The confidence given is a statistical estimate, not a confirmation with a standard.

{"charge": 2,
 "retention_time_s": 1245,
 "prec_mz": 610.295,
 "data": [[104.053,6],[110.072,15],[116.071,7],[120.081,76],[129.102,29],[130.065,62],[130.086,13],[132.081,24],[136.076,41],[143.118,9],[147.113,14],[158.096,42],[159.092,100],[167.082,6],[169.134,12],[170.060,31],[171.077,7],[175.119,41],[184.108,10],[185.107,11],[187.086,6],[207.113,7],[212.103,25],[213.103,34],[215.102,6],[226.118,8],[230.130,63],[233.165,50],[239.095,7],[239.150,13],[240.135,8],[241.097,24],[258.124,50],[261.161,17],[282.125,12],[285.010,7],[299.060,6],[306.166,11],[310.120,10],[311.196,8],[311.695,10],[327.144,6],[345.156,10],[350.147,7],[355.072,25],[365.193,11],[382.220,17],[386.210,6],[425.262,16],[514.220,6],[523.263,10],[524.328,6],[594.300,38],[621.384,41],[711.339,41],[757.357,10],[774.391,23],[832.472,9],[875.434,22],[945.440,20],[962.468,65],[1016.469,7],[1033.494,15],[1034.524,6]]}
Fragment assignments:
159.09 → W immonium
962.47 → y8
230.13 → a2
258.12 → b2
136.08 → Y immonium
594.30 → y5-NH3
212.10 → y2-H2O
774.39 → y6
875.43 → y7
945.44 → y8-NH3
382.22 → internal PQR
1033.49 → y9
306.17 → y5++
757.36 → y6-NH3
345.16 → b3
1016.47 → y9-NH3
386.21 → y3
327.14 → b3-H2O
Likeliest peptide: WASTYPQRPN, high, 99%
Intensity explained: 39% | Bond coverage: 6 of 9 | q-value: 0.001 | Source protein: Plasminogen (LOC106571394, A0A1S3MAB2) | Residues: 127-136 | Species: Salmo salar | Specificity: one end was not made by the enzyme

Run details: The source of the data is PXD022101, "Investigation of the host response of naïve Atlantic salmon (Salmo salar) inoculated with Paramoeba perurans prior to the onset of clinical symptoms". In terms of species, the sample is from Salmo salar. Experimental condition: material: blood serum. Proteolysis: trypsin. Instrument: Q Exactive; fragmentation: HCD.